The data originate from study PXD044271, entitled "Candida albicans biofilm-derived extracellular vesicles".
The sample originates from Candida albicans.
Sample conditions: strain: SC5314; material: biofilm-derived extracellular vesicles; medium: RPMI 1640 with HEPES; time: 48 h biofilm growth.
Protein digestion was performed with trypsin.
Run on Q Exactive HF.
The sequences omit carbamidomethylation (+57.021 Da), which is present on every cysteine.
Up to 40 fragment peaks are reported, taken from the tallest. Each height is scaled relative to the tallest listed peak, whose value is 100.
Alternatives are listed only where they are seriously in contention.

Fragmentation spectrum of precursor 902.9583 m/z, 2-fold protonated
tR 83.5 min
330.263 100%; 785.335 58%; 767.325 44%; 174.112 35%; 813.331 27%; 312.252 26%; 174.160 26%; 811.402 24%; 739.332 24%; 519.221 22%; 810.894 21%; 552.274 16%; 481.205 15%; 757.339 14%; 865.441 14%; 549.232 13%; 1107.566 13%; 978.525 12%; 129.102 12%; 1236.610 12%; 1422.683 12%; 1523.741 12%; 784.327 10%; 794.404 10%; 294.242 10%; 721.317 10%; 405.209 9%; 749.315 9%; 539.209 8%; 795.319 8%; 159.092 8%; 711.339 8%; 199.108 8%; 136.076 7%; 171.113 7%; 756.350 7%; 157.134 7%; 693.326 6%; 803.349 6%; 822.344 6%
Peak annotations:
405.209	y4
552.274	y5 +F
794.404	y7 +EI
865.441	y8 +A
978.525	y9 +L
1107.566	y10 +E
1236.610	y11 +E
1422.683	y12 +W
1523.741	y13 +T
810.894	y14^2+ +P
129.102	y1-18
157.134	a2
756.350	int(PTWEEL)
159.092	immonium W
811.402	y14^2+ M+1
Proposed peptide: LAPTWEELAEIFGSNK (99%)
Modified residues: none | Intensity explained: 27% | Bonds covered: 10 of 15 | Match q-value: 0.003 | Protein match: protein disulfide-isomerase (PDI1, A0A1D8PR99) | Position in protein: 428-443 | Organism: Candida albicans | Measured neutral mass: 1803.902 Da